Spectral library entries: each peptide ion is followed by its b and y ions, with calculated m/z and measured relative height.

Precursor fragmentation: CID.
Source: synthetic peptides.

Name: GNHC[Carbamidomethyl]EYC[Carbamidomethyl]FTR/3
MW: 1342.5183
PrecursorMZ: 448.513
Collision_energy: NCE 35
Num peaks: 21
175.119 4 y1
212.121 3 y3++
276.167 21 y2
292.136 17 y4++
299.606 4 b5++
309.131 1 b3
373.668 15 y5++
381.137 60 b6++
423.235 100 y3
438.189 20 y6++
461.153 30 b7++
469.161 2 b4
518.205 4 y7++
534.687 11 b8++
583.266 78 y4
585.211 6 b9++
586.734 3 y8++
598.204 17 b5
746.329 7 y5
761.267 10 b6
921.298 2 b7

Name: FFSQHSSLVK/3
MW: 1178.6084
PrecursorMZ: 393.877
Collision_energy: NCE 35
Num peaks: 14
147.113 2 y1
267.168 45 y5++
295.144 17 b2
324.150 2 b5++
335.698 4 y6++
359.265 2 y3
367.666 1 b6++
382.176 34 b3
443.243 100 y8++
446.297 2 y4
467.725 1 b8++
517.259 37 b9++
533.329 6 y5
670.388 6 y6

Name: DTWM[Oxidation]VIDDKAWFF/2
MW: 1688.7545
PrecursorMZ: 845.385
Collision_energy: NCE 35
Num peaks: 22
313.155 41 y2
403.161 2 b3
499.234 6 y3
550.197 4 b4
570.271 3 y4
596.271 2 b10++
649.265 12 b5
689.311 43 b11++
698.366 6 y5
737.347 2 y11++
762.349 100 b6
787.871 1 y12++
813.393 9 y6
877.376 4 b7
928.420 14 y7
992.403 4 b8
1041.504 11 y8
1120.498 6 b9
1140.572 4 y9
1191.535 23 b10
1377.614 96 b11
1524.683 2 b12

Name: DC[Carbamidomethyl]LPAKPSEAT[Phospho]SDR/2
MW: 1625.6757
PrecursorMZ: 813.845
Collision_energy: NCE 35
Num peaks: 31
276.065 10 b2
290.146 2 y2
377.178 22 y3
389.149 8 b3
423.155 3 y7++
435.213 3 b8++
471.682 5 y8++
486.202 11 b4
499.734 10 b9++
535.253 4 b10++
557.239 15 b5
558.192 10 y4
571.248 66 y10++
619.774 54 y11++
625.760 20 b11++
629.229 12 y5
669.276 5 b12++
676.316 26 y12++
685.334 68 b6
756.332 100 y13++
758.272 4 y6
782.387 7 b7
845.304 17 y7
942.356 53 y8
998.461 19 b9
1069.498 3 b10
1070.451 8 y9
1141.489 18 y10
1238.541 27 y11
1250.512 3 b11
1452.571 5 b13

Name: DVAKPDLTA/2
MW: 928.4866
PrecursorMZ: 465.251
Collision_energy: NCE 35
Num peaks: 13
191.103 7 y2
215.103 27 b2
286.140 5 b3
407.737 2 y8++
414.235 6 b4
419.214 2 y4
420.727 100 b8++
516.266 14 y5
626.314 6 b6
644.361 8 y6
715.398 76 y7
739.398 28 b7
840.446 13 b8

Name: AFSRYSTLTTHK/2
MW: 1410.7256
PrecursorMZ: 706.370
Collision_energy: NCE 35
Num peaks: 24
284.172 16 y2
306.145 2 b3
350.703 2 y6++
356.674 2 b6++
385.219 10 y3
462.246 14 b4
463.740 4 b8++
486.267 16 y4
514.264 4 b9++
553.801 6 y9++
597.317 22 y10++
599.351 10 y5
625.309 10 b5
633.317 67 b11++
670.852 8 y11++
700.399 6 y6
712.341 6 b6
787.431 6 y7
813.389 14 b7
926.473 39 b8
950.494 10 y8
1027.521 37 b9
1128.568 100 b10
1265.627 35 b11

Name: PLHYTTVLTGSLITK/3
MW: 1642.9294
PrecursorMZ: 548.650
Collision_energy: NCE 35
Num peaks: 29
211.144 2 b2
248.160 6 y2
306.661 3 b5++
348.203 10 b3
357.184 6 b6++
360.219 29 y7++
361.245 6 y3
406.719 41 b7++
416.761 38 y8++
463.261 65 b8++
466.295 2 y9++
474.329 5 y4
511.266 3 b4
513.785 98 b9++
516.819 3 y10++
561.361 14 y5
567.342 1 y11++
612.314 5 b5
618.382 100 y6
642.353 5 b12++
648.874 1 y12++
698.895 9 b13++
713.362 13 b6
719.430 95 y7
749.419 12 b14++
812.430 50 b7
832.514 35 y8
925.514 21 b8
931.582 1 y9

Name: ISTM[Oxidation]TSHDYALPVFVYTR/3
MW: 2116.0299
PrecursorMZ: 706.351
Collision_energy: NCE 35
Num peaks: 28
276.167 2 y2
439.230 11 y3
441.248 77 y7++
497.790 12 y8++
526.721 1 b9++
533.308 2 y9++
538.298 12 y4
562.240 35 b10++
614.840 2 y10++
618.782 33 b11++
667.308 11 b12++
672.353 1 y11++
685.367 43 y5
716.842 4 b13++
784.435 11 y6
790.377 10 b14++
834.923 1 y14++
839.911 12 b15++
881.488 100 y7
921.443 4 b16++
958.964 3 y16++
971.966 3 b17++
994.572 5 y8
1002.480 2 y17++
1052.435 1 b9
1065.609 2 y9
1123.472 34 b10
1236.557 49 b11